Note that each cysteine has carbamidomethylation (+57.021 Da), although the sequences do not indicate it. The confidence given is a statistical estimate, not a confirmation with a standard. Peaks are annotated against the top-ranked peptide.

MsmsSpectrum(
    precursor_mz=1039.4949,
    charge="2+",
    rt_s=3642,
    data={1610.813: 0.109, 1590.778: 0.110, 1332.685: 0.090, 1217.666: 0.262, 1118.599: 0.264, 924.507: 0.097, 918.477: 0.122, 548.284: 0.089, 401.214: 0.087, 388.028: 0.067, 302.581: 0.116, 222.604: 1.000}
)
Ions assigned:
1118.599 y_10
1217.666 y_11
918.477 y_8
1590.778 y_14
1332.685 y_12
548.284 y_4
401.214 y_3
Candidate: (+42.01)-MEGKEEDVSLGANKFPER
Confidence: 0.90
Alternative assignments: -
Mods: acetylation on the N-terminus | Monoisotopic mass: 2076.9786 Da | Error: -1.6 ppm | Matched intensity: 42% | Backbone bonds with an ion: 7 of 17 | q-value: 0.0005 | Stretches of unproven order: M1-K4, S9-L10, G11-K14, P16-R18

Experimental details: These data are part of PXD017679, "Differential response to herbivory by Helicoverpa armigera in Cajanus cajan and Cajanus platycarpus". Source species: Cajanus cajan. Conditions of this sample: material: leaf. The digestion used trypsin. The peptides were measured on Q Exactive HF.